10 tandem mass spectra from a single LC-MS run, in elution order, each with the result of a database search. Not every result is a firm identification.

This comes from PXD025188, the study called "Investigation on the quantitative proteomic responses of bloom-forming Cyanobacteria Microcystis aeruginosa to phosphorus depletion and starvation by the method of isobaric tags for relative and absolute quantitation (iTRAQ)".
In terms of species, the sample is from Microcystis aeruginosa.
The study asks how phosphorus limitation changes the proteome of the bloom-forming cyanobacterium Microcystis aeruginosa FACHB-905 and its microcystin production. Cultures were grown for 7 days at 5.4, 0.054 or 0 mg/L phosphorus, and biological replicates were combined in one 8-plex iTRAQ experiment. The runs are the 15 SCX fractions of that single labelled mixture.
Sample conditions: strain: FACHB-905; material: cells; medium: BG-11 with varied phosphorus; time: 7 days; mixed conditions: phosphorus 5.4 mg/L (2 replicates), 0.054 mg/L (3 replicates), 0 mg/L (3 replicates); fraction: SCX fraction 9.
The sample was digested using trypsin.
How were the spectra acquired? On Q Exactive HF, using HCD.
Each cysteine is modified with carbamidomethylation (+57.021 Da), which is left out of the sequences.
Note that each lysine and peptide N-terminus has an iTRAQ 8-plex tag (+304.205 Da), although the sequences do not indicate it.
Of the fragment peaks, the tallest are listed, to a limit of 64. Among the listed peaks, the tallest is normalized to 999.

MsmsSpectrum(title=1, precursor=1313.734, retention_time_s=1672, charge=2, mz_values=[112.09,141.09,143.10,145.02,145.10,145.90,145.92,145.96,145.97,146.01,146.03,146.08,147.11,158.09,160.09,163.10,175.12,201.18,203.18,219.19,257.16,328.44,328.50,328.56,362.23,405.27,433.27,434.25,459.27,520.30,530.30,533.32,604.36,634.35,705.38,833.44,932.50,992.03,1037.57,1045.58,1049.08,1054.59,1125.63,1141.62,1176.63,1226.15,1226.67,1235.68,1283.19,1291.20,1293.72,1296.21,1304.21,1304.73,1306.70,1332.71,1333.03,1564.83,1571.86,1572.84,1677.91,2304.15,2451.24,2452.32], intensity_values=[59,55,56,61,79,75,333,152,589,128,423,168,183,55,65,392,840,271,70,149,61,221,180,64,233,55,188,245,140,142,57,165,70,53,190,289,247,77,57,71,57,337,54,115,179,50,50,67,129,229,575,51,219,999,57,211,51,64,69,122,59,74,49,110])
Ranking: {"GASGGAQVIMRPAAPGTGVIAGGAVR with an M+1 precursor": 0.99}
Chemical formula: C105[13C]7H193N36[15N]O33S
Cleavages seen: 16 of 25
Order not shown by the fragments: P12-A13, P15-V19, G22-V25
Annotation: 175.12 = y1 +R, 459.27 = y5, 530.30 = y6 +A, 1054.59 = y12, 1125.63 = y13 +A, 1293.72 = y15 +PA, 362.23 = b1 +G, 433.27 = b2 +A, 520.30 = b3 +S, 634.35 = b5 +GG, 705.38 = b6 +A, 833.44 = b7 +Q, 932.50 = b8 +V, 1045.58 = b9 +I, 1176.63 = b10 +M, 1332.71 = b11 +R, 1571.86 = b14 +PAA, 992.03 = b19++, 1226.15 = b25++, 158.09 = y1-NH3, 257.16 = y2-NH3, 1037.57 = y12-NH3, 405.27 = a2, 1304.21 = p-H2O++, 1304.73 = p-NH3++, 112.09 = immonium R-NH3

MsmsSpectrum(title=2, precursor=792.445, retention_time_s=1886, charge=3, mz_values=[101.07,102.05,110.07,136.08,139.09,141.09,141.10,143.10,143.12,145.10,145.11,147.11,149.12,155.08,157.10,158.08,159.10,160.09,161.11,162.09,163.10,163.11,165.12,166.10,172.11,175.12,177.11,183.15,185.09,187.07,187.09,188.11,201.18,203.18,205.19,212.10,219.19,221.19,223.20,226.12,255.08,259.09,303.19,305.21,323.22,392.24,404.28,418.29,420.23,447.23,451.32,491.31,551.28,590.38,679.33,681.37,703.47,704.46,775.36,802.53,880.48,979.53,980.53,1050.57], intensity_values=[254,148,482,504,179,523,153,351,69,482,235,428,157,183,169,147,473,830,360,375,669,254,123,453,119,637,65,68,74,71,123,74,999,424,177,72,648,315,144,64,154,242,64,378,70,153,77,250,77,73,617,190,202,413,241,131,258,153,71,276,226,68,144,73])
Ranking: {"SVVIVPGYGM(ox)AVAQAQHAVR with an M+2 precursor": 0.95}
Chemical formula: C98[13C]7H173N30[15N]O29S
Cleavages seen: 10 of 19
Order not shown by the fragments: P6-M10, A13-Q14, A15-V19
Annotation: 175.12 = y1 +R, 681.37 = y6, 880.48 = y8 +AQ, 979.53 = y9 +V, 1050.57 = y10 +A, 392.24 = b1 +S, 491.31 = b2 +V, 590.38 = b3 +V, 703.47 = b4 +I, 802.53 = b5 +V, 101.07 = immonium Q, 110.07 = immonium H, 136.08 = immonium Y, 305.21 = whole tag, 980.53 = y9 13C

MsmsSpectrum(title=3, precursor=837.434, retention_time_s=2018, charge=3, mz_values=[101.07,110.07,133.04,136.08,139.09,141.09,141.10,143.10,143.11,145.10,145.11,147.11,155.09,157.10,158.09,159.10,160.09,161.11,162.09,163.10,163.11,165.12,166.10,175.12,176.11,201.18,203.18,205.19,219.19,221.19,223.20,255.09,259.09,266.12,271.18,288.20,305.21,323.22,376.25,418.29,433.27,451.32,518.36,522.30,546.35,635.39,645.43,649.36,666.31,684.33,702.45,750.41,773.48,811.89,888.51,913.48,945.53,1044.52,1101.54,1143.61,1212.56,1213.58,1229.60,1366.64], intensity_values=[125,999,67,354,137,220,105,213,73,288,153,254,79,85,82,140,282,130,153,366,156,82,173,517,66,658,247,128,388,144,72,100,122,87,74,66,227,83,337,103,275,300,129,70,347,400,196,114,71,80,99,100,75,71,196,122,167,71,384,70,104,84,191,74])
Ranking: {"AGIVGADGPTHQGMYDIAYLR with an M+1 precursor": 0.99}
Chemical formula: C104[13C]7H173N30[15N]O33S
Cleavages seen: 18 of 20
Order not shown by the fragments: P9-T10, A18-Y19
Annotation: 175.12 = y1 +R, 288.20 = y2 +L, 522.30 = y4 +AY, 635.39 = y5 +I, 750.41 = y6 +D, 913.48 = y7 +Y, 1044.52 = y8 +M, 1101.54 = y9 +G, 1229.60 = y10 +Q, 1366.64 = y11 +H, 376.25 = b1 +A, 433.27 = b2 +G, 546.35 = b3 +I, 645.43 = b4 +V, 702.45 = b5 +G, 773.48 = b6 +A, 888.51 = b7 +D, 945.53 = b8 +G, 1143.61 = b10 +PT, 158.09 = y1-NH3, 271.18 = y2-NH3, 1212.56 = y10-NH3, 518.36 = a3, 157.10 = internal-VG, 266.12 = internal-HQ, 101.07 = immonium Q, 110.07 = immonium H, 136.08 = immonium Y

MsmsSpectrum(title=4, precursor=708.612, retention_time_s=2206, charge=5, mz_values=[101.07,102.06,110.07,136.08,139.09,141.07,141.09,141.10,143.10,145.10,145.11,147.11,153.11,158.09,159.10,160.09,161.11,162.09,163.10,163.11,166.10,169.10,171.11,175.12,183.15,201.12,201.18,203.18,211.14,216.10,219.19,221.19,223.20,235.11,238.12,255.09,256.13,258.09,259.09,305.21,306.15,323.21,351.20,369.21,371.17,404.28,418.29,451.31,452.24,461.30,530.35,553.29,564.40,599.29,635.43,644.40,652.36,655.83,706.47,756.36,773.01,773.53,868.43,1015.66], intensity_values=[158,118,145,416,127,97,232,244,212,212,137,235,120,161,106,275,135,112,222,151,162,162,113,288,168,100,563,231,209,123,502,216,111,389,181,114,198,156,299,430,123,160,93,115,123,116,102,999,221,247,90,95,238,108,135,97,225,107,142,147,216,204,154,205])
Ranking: {"M(ox)TVSESQNLTPASLVN(deam)PKPLVAAIK with an M+1 precursor": 0.45, "M(ox)TVSESQNLTPASLVNPKPLVAAIK with an M+2 precursor": 0.40}
Annotation, taking the likeliest candidate: 451.31 = y1 +K, 564.40 = y2 +I, 635.43 = y3 +A, 706.47 = y4 +A, 1015.66 = y7 +PLV, 773.01 = y9++ +PK, 452.24 = b1 +M(ox), 553.29 = b2 +T, 652.36 = b3 +V, 868.43 = b5 +SE, 238.12 = internal-PAS-H2O, 256.13 = internal-PAS, 369.21 = internal-PASL, 101.07 = immonium Q, 102.06 = immonium E, 305.21 = whole tag

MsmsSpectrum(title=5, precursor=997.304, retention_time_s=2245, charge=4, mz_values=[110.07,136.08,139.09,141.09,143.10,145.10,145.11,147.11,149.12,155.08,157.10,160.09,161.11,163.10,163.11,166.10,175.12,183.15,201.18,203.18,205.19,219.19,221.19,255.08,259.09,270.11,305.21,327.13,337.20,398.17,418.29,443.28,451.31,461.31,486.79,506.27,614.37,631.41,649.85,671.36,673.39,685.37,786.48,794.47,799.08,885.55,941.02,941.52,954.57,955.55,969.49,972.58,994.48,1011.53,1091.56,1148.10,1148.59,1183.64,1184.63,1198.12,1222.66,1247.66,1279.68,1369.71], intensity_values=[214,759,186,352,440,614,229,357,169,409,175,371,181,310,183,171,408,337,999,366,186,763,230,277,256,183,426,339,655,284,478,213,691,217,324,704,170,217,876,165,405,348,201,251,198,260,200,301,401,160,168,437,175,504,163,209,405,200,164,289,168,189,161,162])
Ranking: {"LGGVYFQSYKEGQDNVVIVGPLPGDQYK with an M+3 precursor": 0.30, "LGGVYFQSYKEGQ(deam)DNVVIVGPLPGDQYK with an M+2 precursor": 0.30, "LGGVYFQSYKEGQDN(deam)VVIVGPLPGDQYK with an M+2 precursor": 0.30, "none of these": 0.10}
Annotation, taking the likeliest candidate: 451.31 = y1 +K, 614.37 = y2 +Y, 1011.53 = y6, 506.27 = y6++, 418.29 = b1 +L, 631.41 = b4 +GGV, 794.47 = b5 +Y, 941.52 = b6 +F, 941.02 = b11++, 1148.10 = b15++, 270.11 = internal-PGD, 398.17 = internal-PGDQ, 136.08 = immonium Y, 305.21 = whole tag, 1148.59 = b15++ 13C

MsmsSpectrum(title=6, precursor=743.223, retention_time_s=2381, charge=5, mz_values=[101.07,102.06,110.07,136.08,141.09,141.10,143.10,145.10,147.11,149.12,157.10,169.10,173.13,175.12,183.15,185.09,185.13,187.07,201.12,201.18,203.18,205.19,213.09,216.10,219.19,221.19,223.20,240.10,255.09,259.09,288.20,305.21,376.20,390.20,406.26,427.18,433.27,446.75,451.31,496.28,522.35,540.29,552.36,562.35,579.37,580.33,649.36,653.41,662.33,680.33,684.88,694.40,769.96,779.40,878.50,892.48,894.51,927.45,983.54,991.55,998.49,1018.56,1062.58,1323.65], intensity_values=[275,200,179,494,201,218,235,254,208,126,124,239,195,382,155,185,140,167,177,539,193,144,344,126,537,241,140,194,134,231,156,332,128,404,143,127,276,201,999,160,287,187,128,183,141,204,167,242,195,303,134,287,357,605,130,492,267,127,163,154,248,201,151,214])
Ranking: {"QFLGQLDKPDVDAIEGLSPAISIDQK with an M+2 precursor": 0.90}
Chemical formula: C145[13C]21H273N40[15N]3O51
Cleavages seen: 8 of 25
Order not shown by the fragments: F2-Q5, L6-K8, P9-A13, I14-I21, S22-I23
Annotation: 451.31 = y1 +K, 579.37 = y2 +Q, 694.40 = y3 +D, 894.51 = y5 +SI, 433.27 = b1 +Q, 878.50 = b5, 769.96 = b8++ +LDK, 1018.56 = b13++, 562.35 = y2-NH3, 101.07 = immonium Q, 102.06 = immonium E

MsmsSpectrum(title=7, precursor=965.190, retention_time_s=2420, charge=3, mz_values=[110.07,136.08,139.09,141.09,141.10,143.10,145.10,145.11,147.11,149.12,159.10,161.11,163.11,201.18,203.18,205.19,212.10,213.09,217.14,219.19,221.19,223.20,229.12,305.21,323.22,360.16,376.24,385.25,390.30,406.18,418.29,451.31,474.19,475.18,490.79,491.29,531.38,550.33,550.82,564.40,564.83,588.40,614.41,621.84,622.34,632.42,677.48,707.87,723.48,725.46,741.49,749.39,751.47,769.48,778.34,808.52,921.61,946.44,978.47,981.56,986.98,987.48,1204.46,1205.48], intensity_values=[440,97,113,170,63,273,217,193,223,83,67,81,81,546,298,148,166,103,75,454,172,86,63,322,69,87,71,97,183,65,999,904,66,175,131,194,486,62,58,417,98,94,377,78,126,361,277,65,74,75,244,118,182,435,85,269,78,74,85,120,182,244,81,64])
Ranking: {"IITHPN(deam)FN(deam)GNTLDNDIMLIK": 0.70, "IITHPN(deam)FNGN(deam)TLDNDIMLIK": 0.25}
Annotation, taking the likeliest candidate: 451.31 = y1 +K, 564.40 = y2 +I, 677.48 = y3 +L, 808.52 = y4 +M, 921.61 = y5 +I, 418.29 = b1 +I, 531.38 = b2 +I, 632.42 = b3 +T, 769.48 = b4 +H, 385.25 = b4++, 981.56 = b6 +PN(deam), 491.29 = b6++, 564.83 = b7++ +F, 622.34 = b8++ +N(deam), 707.87 = b10++ +GN, 986.98 = b15++, 614.41 = b3-H2O, 751.47 = b4-H2O, 376.24 = b4-H2O++, 749.39 = b11-H2O++, 978.47 = b15-NH3++, 390.30 = a1, 741.49 = a4, 213.09 = internal-PN(deam), 229.12 = internal-LD, 360.16 = internal-PN(deam)F, 475.18 = internal-PN(deam)FN(deam), 110.07 = immonium H, 305.21 = whole tag, 987.48 = b15++ 13C

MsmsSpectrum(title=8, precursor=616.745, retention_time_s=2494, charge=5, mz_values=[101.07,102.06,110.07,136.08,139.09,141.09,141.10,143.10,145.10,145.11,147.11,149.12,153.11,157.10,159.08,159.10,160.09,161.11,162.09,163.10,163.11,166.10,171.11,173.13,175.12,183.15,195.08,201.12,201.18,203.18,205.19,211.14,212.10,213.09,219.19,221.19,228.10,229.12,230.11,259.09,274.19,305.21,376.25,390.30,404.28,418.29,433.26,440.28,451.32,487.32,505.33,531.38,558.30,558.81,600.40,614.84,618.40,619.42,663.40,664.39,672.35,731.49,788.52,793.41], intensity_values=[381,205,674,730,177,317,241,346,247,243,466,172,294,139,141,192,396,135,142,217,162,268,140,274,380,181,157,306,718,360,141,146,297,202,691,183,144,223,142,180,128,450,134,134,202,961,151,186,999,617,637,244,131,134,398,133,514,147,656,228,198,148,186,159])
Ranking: {"ISILGSTGSIGTQTLDIVTDHPDK with an M+3 precursor": 0.85, "none of these": 0.15}
Chemical formula: C120[13C]14H226N34[15N]2O45
Cleavages seen: 10 of 23
Order not shown by the fragments: S6-L15, V18-H21, P22-D23
Annotation: 451.32 = y1 +K, 663.40 = y3 +PD, 558.30 = y7++, 614.84 = y8++ +I, 672.35 = y9++ +D, 418.29 = b1 +I, 505.33 = b2 +S, 618.40 = b3 +I, 731.49 = b4 +L, 788.52 = b5 +G, 487.32 = b2-H2O, 600.40 = b3-H2O, 390.30 = a1, 101.07 = immonium Q, 110.07 = immonium H, 305.21 = whole tag

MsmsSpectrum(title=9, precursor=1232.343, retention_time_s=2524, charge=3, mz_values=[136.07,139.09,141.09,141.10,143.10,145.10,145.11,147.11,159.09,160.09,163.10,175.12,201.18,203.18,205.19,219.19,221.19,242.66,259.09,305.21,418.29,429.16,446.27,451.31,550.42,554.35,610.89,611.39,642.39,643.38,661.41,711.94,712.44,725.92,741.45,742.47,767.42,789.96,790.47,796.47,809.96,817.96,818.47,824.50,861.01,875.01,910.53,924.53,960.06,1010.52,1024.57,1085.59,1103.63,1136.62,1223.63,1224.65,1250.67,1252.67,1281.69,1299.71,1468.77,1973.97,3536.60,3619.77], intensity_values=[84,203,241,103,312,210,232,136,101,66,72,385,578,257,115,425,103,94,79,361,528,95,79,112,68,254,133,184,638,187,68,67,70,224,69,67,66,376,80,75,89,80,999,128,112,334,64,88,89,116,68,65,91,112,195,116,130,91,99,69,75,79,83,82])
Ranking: {"IKQELTEQGLVAEDWGGETIM(ox)VPVSALR with an M+1 precursor": 0.90}
Chemical formula: C149[13C]14H269N41[15N]2O51S
Cleavages seen: 13 of 27
Order not shown by the fragments: K2-E4, V11-A12, E13-M21, P23-V24, S25-L27
Annotation: 175.12 = y1 +R, 446.27 = y4 +SAL, 642.39 = y6 +PV, 741.45 = y7 +V, 418.29 = b1 +I, 554.35 = b4++ +KQE, 610.89 = b5++ +L, 661.41 = b6++ +T, 725.92 = b7++ +E, 789.96 = b8++ +Q, 818.47 = b9++ +G, 875.01 = b10++ +L, 960.06 = b12++ +VA, 1085.59 = y10-NH3, 809.96 = b9-NH3++, 159.09 = immonium W, 305.21 = whole tag, 611.39 = b5++ 13C

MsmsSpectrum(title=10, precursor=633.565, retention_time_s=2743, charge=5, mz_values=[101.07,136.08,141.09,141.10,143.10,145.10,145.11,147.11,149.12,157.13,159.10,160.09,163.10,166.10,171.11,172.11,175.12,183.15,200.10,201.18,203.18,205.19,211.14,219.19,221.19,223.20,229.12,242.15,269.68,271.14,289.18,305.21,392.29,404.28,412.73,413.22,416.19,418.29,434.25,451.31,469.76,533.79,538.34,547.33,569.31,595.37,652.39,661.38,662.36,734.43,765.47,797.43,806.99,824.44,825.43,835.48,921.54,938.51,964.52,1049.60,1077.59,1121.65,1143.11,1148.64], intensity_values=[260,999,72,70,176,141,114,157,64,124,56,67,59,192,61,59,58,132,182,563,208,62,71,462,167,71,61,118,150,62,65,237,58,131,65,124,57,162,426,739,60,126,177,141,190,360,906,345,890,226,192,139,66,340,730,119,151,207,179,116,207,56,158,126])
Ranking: {"ELN(deam)YLQAAIETPQRPLAAIIGGSK with an M+1 precursor": 0.90}
Chemical formula: C128[13C]14H236N36[15N]2O42
Cleavages seen: 12 of 23
Order not shown by the fragments: Q6-I9, E10-A18
Annotation: 451.31 = y1 +K, 538.34 = y2 +S, 269.68 = y2++, 595.37 = y3 +G, 652.39 = y4 +G, 765.47 = y5 +I, 921.54 = y15++, 434.25 = b1 +E, 547.33 = b2 +L, 662.36 = b3 +N(deam), 825.43 = b4 +Y, 938.51 = b5 +L, 1143.11 = b18++, 289.18 = y3-H2O++, 797.43 = a4, 171.11 = internal-IG, 172.11 = internal-QA-CO, 183.15 = internal-PL-CO, 200.10 = internal-QA, 211.14 = internal-PL, 229.12 = internal-LN(deam), 242.15 = internal-LQ, 271.14 = internal-QAA, 101.07 = immonium Q, 136.08 = immonium Y, 305.21 = whole tag